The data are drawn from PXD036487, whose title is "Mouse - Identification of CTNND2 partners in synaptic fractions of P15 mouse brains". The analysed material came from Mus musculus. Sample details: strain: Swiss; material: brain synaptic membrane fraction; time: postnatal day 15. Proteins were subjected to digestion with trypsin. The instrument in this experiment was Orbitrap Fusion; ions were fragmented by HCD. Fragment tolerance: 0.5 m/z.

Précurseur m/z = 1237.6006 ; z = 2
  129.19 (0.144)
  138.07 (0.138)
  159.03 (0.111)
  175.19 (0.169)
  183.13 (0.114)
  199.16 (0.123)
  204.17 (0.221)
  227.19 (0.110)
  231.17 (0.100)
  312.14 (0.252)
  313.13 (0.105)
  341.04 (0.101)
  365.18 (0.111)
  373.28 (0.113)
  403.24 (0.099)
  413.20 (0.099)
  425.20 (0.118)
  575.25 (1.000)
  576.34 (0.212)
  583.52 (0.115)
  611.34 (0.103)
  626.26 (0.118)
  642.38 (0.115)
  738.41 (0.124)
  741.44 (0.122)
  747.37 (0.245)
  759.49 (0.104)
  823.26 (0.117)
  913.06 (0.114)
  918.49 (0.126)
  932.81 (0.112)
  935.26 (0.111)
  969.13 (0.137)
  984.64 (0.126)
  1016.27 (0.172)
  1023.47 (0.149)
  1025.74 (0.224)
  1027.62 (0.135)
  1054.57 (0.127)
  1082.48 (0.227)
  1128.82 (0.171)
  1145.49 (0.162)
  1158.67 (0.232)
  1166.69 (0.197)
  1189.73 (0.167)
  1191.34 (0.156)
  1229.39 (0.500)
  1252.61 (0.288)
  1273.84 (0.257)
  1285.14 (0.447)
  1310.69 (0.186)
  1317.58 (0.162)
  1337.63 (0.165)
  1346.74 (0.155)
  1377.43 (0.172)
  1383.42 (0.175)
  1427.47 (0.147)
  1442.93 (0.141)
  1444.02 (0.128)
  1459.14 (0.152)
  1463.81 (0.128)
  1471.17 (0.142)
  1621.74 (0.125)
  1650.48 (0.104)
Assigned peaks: 175.19 y1 | 575.25 y5 | 747.37 y7 | 1023.47 y9 | 1252.61 y11 | 1650.48 y14 | 199.16 b2 | 312.14 b3 | 425.20 b4 | 611.34 b5 | 583.52 a5 | 1025.74 y17++ or b18-H2O++ | 159.03 imm. W | 576.34 y5 M+1
First choice: VVLLWVNNHFNDFEGDPAMTR
Chance of being right: 0.99
Modified residues: none; Calculated mass: 2473.1849 Da; Intensity explained: 29%; Backbone bonds with an ion: 10 of 20; Protein match: Rap guanine nucleotide exchange factor 2 (Rapgef2, Q8CHG7); Precursor neutral mass: 2473.187 Da; Residues the ladder does not order: V6-N7, N8-F10, N11-D12, F13-E14, G15-D16, P17-T20